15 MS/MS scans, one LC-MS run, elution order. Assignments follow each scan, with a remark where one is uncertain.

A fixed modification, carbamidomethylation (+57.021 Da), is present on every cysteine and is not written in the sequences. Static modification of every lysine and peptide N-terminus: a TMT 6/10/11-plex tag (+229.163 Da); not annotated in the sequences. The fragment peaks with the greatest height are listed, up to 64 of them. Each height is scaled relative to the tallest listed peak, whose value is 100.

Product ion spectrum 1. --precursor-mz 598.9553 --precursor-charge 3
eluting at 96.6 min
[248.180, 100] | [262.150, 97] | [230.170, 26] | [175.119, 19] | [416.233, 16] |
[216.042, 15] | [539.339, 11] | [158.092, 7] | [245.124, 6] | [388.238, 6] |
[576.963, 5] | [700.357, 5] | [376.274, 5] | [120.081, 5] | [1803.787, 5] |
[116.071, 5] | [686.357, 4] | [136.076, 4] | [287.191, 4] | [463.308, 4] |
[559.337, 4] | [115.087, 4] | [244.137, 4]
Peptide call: no confident match

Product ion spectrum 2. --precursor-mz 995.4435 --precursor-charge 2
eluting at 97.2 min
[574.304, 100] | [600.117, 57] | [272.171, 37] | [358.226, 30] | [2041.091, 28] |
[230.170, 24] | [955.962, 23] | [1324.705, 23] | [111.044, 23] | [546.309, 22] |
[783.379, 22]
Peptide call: QSEPGSEGDY[Phospho]M[Oxidation]VLPR, 50% or QSEPGS[Phospho]EGDYM[Oxidation]VLPR, 10% or other, 40%
Explained peaks for the leading candidate: cleaved tag (230.17) | y2 (272.17) | b1 (358.23) | a3 (546.31) | b3 (574.30)

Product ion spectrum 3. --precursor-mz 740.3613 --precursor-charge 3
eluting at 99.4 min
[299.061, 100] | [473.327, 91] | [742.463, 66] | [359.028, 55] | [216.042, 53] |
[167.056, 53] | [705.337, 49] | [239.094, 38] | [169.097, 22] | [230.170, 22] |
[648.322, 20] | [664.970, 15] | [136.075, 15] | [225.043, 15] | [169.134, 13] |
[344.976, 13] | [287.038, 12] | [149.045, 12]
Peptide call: no peptide assigned

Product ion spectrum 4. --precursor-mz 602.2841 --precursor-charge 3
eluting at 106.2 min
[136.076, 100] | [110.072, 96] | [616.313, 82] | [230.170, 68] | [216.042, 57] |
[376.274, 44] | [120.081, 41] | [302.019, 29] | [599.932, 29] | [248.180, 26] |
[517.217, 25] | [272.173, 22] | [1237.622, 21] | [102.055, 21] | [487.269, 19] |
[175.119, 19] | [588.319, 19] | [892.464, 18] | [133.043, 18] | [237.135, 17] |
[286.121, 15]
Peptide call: EQEYLCHVY[Phospho]VR, 60% or other, 40%
Explained peaks: immonium E (102.06) | immonium H (110.07) | immonium C(cam) (133.04) | immonium Y (136.08) | y1 (175.12) | immonium Y(ph) (216.04) | cleaved tag (230.17) | int HV (237.14) | b2 (487.27) | y3 (517.22) | a3 (588.32) | b3 (616.31) | b5 (892.46)

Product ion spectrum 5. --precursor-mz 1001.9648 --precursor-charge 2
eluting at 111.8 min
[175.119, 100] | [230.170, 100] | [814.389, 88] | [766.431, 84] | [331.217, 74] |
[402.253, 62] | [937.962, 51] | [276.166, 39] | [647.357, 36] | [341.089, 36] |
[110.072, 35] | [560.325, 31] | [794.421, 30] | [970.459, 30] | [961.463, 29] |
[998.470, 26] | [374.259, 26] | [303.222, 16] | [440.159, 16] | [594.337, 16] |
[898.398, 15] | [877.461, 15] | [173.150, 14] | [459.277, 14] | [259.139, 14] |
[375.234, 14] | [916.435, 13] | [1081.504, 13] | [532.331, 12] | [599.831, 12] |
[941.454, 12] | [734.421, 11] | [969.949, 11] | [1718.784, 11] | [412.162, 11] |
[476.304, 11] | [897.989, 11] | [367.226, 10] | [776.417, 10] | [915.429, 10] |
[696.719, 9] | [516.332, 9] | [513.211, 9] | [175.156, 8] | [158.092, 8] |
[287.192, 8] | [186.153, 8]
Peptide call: TAGTSFM[Oxidation]M[Oxidation]TPY[Phospho]VVTR, 80% or TAGTSFM[Oxidation]M[Oxidation]T[Phospho]PYVVTR, 15%
Explained peaks for the leading candidate: y1-17 (158.09) | y1 (175.12) | cleaved tag (230.17) | y2-17 (259.14) | y2 (276.17) | a1 (303.22) | b1 (331.22) | int PY[Phospho] (341.09) | a2 (374.26) | y3 (375.23) | b2 (402.25) | int PY[Phospho]V (440.16) | b3 (459.28) | a4 (532.33) | b4 (560.33) | b5 (647.36) | a6 (766.43) | b6-18 (776.42) | b6 (794.42) | y6 (814.39) | b7-64 (877.46) | y7-17 (898.40) | y7 (915.43) | b7 (941.45) | y8-64 (998.47)

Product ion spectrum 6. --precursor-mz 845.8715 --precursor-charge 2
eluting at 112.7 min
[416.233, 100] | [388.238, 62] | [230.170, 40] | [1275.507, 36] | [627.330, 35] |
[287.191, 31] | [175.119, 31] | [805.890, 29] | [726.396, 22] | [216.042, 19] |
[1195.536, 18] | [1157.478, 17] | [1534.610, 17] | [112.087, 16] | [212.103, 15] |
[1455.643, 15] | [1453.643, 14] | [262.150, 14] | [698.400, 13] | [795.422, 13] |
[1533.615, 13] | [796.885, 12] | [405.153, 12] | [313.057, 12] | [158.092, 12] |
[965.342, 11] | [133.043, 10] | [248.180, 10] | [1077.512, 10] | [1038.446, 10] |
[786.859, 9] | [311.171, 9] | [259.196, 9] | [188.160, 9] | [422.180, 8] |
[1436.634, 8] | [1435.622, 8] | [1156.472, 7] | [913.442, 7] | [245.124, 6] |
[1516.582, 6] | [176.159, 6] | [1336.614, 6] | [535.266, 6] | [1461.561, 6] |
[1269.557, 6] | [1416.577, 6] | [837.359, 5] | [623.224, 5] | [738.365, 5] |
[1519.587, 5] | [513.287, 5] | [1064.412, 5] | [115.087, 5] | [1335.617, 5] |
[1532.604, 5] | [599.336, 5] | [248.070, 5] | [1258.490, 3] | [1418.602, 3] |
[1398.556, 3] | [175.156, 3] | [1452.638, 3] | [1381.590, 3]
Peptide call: GEPRGS[Phospho]T[Phospho]GLANSR, 85% or other, 15%
Explained peaks: immonium R-17 (112.09) | y1-17 (158.09) | y1 (175.12) | cleaved tag (230.17) | y2-17 (245.12) | a1 (259.20) | y2 (262.15) | b1 (287.19) | a2 (388.24) | b2 (416.23) | b3 (513.29) | b5 (726.40) | b6-98 (795.42) | prec-98(2+) (796.89) | prec-17(2+) (837.36) | y8 (965.34) | y11-17 (1258.49) | y11 (1275.51)

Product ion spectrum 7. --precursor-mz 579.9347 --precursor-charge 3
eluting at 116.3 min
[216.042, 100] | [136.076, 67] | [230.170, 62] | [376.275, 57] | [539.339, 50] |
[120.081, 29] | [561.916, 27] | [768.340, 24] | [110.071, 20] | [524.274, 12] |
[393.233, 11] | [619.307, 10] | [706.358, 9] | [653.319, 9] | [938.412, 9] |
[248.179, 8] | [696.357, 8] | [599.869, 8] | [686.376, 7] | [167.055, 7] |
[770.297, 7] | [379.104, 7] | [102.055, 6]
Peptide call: YMEDSTY[Phospho]YK, 55% or YMEDS[Phospho]TYYK, 20% or YMEDST[Phospho]YYK, 10% or YMEDSTYY[Phospho]K, 5%
Explained peaks for the leading candidate: immonium E (102.06) | immonium Y (136.08) | immonium Y(ph) (216.04) | cleaved tag (230.17) | y1 (376.28) | b1 (393.23) | b2 (524.27) | y2 (539.34) | b3 (653.32) | b4 (768.34) | b6-18 (938.41)

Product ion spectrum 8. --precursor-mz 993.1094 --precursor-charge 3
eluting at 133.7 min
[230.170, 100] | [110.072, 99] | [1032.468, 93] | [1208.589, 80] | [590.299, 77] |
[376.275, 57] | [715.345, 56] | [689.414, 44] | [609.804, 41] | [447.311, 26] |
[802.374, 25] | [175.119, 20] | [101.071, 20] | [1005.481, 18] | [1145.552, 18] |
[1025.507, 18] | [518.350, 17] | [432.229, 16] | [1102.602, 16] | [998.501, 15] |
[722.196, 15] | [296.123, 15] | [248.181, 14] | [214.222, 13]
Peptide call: no reliable match

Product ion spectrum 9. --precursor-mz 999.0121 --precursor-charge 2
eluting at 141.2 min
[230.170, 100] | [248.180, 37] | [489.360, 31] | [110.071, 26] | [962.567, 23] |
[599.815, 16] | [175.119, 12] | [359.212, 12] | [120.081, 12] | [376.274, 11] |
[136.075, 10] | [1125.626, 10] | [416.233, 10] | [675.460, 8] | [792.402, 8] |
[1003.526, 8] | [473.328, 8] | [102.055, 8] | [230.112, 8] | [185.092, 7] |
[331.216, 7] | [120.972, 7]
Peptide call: EGY[Phospho]NVYGTESVKI, 55% or EGYNVY[Phospho]GTESVKI, 45%
Explained peaks for the leading candidate: immonium E (102.06) | immonium Y (136.08) | cleaved tag (230.17) | a1 (331.22) | b1 (359.21) | b2 (416.23) | y2 (489.36) | y4 (675.46) | y7 (962.57) | y8 (1125.63)

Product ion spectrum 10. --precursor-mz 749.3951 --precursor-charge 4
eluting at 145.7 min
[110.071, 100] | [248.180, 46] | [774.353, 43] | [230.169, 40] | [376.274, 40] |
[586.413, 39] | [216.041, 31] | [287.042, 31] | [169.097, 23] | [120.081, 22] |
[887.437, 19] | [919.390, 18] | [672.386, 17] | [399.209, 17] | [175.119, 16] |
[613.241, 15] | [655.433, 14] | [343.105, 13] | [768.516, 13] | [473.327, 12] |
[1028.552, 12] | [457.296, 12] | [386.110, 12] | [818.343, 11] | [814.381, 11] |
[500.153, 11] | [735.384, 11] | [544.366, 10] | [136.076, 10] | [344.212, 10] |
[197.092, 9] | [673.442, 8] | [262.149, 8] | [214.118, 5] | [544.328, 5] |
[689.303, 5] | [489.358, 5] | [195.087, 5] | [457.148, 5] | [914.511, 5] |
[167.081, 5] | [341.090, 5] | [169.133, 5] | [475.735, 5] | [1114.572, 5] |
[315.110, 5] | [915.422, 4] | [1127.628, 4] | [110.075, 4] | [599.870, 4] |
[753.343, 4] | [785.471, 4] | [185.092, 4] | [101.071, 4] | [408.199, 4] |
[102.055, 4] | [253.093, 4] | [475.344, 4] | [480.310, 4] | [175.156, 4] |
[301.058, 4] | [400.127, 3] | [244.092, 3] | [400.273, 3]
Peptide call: NLSQIENVHGY[Phospho]VLQSHIS[Phospho]PLK, 85% or NLSQIENVHGYVLQS[Phospho]HIS[Phospho]PLK, 10%
Explained peaks for the leading candidate: immonium Q (101.07) | immonium E (102.06) | immonium H (110.07) | immonium Y (136.08) | immonium Y(ph) (216.04) | cleaved tag (230.17) | b1 (344.21) | y1 (376.27) | int GY[Phospho]V (400.13) | int NVHG (408.20) | b2 (457.30) | y2 (489.36) | b3 (544.33) | y3 (586.41) | y4-98 (655.43) | b4 (672.39) | y5-98 (768.52) | b11-17(2+) (774.35) | b5 (785.47) | b6 (914.51) | b7 (1028.55) | b8 (1127.63)

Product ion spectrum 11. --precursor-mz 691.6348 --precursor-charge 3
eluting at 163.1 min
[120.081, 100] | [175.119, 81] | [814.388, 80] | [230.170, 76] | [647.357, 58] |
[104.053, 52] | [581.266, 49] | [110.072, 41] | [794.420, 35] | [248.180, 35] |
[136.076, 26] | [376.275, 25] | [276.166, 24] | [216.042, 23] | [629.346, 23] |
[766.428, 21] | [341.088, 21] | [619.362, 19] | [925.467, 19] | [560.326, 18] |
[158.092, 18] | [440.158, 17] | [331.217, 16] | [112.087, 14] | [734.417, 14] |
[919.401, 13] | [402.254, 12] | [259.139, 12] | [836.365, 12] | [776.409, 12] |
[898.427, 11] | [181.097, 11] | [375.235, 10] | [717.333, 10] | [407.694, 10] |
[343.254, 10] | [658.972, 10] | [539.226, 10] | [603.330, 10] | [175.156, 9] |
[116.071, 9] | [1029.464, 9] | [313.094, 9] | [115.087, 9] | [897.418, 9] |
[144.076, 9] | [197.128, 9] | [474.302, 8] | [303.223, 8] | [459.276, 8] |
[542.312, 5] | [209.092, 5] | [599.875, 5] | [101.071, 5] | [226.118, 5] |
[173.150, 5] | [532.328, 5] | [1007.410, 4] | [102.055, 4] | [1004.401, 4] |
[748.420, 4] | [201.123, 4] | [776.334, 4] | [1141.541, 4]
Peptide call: no reliable match

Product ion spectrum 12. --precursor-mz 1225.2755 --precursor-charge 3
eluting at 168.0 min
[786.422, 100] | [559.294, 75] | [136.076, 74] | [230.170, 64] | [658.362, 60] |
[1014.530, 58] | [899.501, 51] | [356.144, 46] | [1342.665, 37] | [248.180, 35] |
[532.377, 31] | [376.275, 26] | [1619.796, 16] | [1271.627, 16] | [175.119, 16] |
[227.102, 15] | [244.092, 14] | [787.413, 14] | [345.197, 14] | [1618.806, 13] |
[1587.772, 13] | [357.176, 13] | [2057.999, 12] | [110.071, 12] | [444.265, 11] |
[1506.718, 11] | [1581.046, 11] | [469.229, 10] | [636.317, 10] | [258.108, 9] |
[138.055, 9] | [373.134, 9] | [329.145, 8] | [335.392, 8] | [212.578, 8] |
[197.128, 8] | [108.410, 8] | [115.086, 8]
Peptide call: DVDVQIDQEAYLPEEIAGGVEIY[Phospho]NGDRK, 90%
Explained peaks: immonium Y (136.08) | int PE (227.10) | cleaved tag (230.17) | int DQ (244.09) | int QE (258.11) | int QEA (329.15) | b1 (345.20) | int PEE (356.14) | int QID (357.18) | int DQE (373.13) | y1 (376.28) | b2 (444.27) | int LPEE (469.23) | y2 (532.38) | b3 (559.29) | b4 (658.36) | b5 (786.42) | b6 (899.50) | b7 (1014.53) | b9 (1271.63) | b10 (1342.67) | y12 (1587.77) | b12 (1618.81) | b12 iso1 (1619.80)

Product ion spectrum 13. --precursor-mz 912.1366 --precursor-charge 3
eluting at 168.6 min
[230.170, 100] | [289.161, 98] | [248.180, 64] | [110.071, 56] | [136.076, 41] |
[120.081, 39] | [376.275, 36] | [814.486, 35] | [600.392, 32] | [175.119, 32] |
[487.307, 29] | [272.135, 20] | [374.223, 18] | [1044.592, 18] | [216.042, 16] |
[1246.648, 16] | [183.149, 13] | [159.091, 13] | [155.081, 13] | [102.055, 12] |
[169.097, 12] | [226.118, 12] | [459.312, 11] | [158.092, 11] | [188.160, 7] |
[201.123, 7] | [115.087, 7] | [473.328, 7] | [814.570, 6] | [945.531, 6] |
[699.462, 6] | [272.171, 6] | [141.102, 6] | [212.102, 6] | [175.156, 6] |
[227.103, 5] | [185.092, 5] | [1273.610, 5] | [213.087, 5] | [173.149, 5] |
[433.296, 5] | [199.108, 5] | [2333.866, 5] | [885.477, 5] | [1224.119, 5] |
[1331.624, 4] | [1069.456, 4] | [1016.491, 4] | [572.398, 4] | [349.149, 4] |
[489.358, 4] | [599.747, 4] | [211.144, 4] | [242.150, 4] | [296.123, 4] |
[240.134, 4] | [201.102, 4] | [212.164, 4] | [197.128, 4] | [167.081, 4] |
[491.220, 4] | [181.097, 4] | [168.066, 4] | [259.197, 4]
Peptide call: GSLIVDMVSDKGNLIY[Phospho]SDNR, 98%
Explained peaks: immonium Y (136.08) | y1-17 (158.09) | y1 (175.12) | int SL (201.12) | immonium Y(ph) (216.04) | cleaved tag (230.17) | a1 (259.20) | y2-17 (272.14) | y2 (289.16) | b2 (374.22) | a3 (459.31) | b3 (487.31) | y4 (491.22) | a4 (572.40) | b4 (600.39) | b5 (699.46) | b6 (814.49) | b7 (945.53) | b8 (1044.59) | b10 (1246.65)

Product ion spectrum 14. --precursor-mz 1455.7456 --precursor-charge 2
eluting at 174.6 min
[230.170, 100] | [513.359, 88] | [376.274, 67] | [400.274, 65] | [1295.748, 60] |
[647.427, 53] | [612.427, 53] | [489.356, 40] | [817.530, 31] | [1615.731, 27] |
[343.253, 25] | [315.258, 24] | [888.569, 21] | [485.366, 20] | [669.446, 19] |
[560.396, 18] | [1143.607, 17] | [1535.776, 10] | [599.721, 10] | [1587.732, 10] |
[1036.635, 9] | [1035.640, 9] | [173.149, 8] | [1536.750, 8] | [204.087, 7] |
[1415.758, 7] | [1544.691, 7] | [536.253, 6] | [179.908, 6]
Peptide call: IGIVGGCQEY[Phospho]TGAPYFAGISALK, 85% or IGIVGGCQEYT[Phospho]GAPYFAGISALK, 10%
Explained peaks for the leading candidate: cleaved tag (230.17) | a1 (315.26) | b1 (343.25) | y1 (376.27) | b2 (400.27) | a3 (485.37) | y2 (489.36) | b3 (513.36) | y3 (560.40) | b4 (612.43) | y4 (647.43) | b5 (669.45) | y6 (817.53) | y7 (888.57) | y8 (1035.64) | y8 iso1 (1036.64) | b9 (1143.61) | y10 (1295.75) | b12 (1544.69) | a13 (1587.73) | b13 (1615.73)

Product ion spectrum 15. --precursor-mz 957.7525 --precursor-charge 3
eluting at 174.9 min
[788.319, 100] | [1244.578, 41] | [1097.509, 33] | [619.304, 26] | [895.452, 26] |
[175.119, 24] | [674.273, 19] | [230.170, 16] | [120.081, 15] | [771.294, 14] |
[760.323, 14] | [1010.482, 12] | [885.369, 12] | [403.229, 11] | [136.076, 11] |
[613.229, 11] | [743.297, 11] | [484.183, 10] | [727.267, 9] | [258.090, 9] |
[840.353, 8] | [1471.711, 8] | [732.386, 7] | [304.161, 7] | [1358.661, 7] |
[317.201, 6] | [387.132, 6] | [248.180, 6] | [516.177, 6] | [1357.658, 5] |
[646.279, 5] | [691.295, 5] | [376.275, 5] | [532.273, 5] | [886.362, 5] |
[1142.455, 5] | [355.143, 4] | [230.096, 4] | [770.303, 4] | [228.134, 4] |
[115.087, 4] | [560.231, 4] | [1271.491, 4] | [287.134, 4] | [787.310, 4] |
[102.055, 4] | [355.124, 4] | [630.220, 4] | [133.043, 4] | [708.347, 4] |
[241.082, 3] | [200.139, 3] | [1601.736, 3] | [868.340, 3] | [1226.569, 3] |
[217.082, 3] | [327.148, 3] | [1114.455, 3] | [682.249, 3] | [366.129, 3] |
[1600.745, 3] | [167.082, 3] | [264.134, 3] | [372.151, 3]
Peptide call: SY[Phospho]NNPPCEENLFSDYISEVER, 99%
Explained peaks: immonium E (102.06) | immonium F (120.08) | immonium C(cam) (133.04) | immonium Y (136.08) | y1 (175.12) | int NL-28 (200.14) | int SE (217.08) | int NL (228.13) | int PC-28 (230.10) | cleaved tag (230.17) | int PC (258.09) | y2-17 (287.13) | y2 (304.16) | b1 (317.20) | int PPC (355.14) | int SDY (366.13) | int PCE (387.13) | y3 (403.23) | int PPCE (484.18) | int PCEE (516.18) | y4 (532.27) | b2 (560.23) | int PPCEE (613.23) | y5 (619.30) | int PCEEN (630.22) | a3 (646.28) | b3 (674.27) | int PPCEEN (727.27) | y6 (732.39) | int PCEENL (743.30) | a4 (760.32) | b4-18 (770.30) | b4-17 (771.29) | b4 (788.32) | b5-17 (868.34) | b5 (885.37) | y7 (895.45) | y8 (1010.48) | y9 (1097.51) | a7 (1114.46) | b7 (1142.46) | y10-18 (1226.57) | y10 (1244.58) | b8 (1271.49) | y11 (1357.66) | y11 iso1 (1358.66) | y12 (1471.71) | y13 (1600.75) | y13 iso1 (1601.74)

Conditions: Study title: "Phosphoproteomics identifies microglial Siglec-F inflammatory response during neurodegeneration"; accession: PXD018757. Biological source: Mus musculus. Urea lysis, trypsin digestion, TMT 6/10-plex labelling, pTyr IP plus IMAC, pSer/pThr motif IP, high-pH fractionation, Fe-NTA; nanoLC-MS/MS on Q Exactive Plus/HF-X Orbitrap, HCD. The sample: method: TMT labelled, phosphopeptide enrichment, LC-MS/MS; extract: phosphotyrosine enrichment. Cleaved with trypsin. Fragment ions were generated by HCD.